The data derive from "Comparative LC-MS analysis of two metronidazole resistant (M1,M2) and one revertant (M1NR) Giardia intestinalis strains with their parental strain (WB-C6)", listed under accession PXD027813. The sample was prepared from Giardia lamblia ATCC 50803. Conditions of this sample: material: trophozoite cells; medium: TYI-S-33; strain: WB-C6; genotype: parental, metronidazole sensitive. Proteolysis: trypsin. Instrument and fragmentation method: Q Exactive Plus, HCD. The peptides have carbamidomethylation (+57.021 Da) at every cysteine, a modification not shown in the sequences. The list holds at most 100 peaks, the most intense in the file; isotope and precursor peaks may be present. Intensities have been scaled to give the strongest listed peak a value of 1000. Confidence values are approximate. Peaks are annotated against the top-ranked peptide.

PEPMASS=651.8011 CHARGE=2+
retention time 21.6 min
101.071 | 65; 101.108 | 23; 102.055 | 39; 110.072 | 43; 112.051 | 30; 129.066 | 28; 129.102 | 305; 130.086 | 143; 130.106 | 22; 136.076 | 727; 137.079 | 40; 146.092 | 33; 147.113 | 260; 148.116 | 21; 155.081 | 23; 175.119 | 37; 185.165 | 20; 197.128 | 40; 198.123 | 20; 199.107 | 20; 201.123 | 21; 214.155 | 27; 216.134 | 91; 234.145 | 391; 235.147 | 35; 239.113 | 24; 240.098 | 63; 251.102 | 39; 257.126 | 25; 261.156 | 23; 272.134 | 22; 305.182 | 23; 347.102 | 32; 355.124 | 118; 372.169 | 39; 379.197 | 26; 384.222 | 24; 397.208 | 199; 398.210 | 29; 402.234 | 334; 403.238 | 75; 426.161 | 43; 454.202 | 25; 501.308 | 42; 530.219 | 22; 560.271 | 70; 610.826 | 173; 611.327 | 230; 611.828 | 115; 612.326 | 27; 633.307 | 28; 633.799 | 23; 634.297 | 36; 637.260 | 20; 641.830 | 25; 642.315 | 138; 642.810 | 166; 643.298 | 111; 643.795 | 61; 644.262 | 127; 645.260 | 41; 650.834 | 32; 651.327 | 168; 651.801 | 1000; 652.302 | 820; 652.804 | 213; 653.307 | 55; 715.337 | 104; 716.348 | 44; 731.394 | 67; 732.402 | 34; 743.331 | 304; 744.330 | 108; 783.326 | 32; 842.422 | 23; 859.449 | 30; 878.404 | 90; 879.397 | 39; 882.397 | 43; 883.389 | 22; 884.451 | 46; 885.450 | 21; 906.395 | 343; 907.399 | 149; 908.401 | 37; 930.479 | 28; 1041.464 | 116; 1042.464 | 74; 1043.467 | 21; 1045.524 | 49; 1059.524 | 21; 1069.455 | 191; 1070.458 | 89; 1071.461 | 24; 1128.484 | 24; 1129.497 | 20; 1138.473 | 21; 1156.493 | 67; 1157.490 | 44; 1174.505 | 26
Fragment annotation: 147.113 (y1+ +K), 234.145 (y2+ +S), 397.208 (y3+ +Y), 560.271 (y4+ +Y), 272.134 (b2+ +RD), 530.219 (b4+ +EE), 644.262 (b5+ +N), 743.331 (b6+ +V), 372.169 (b6++), 906.395 (b7+ +Y), 1069.455 (b8+ +Y), 1156.493 (b9+ +S), 129.102 (y1-H2O+), 130.086 (y1-NH3+), 216.134 (y2-H2O+), 379.197 (y3-H2O+), 642.315 (y5-NH3+), 1128.484 (y9-H2O+), 1138.473 (b9-H2O+), 715.337 (a6+), 878.404 (a7+), 1041.464 (a8+), 651.801 (prec++), 251.102 (internal-YS), 101.108 (imm. K), 102.055 (imm. E), 136.076 (imm. Y), 130.106 (y1-H2O+ iso1), 137.079 (imm. Y iso1), 148.116 (y1+ iso1), 235.147 (y2+ iso1), 398.210 (y3+ iso1), 645.260 (b5+ iso1), 652.302 (prec++ iso1), 652.804 (prec++ iso2), 653.307 (prec++ iso3), 744.330 (b6+ iso1), 907.399 (b7+ iso1), 908.401 (b7+ iso2), 1042.464 (a8+ iso1), 1043.467 (a8+ iso2), 1070.458 (b8+ iso1), 1071.461 (b8+ iso2), 1129.497 (y9-H2O+ iso1), 1157.490 (b9+ iso1)
Suggested sequence: RDEENVYYSK - 0.99
Modifications: none; Explained intensity: 69%; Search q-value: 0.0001; Species: Giardia intestinalis; Neutral mass: 1301.588 Da
Apparently also in the isolation window: QQDAQTEVPGTK, 2+, precursor 651.32. Ions: 257.126 (b2+), 305.182 (y3+), 402.234 (y4+), 731.394 (y7+), 859.449 (y8+)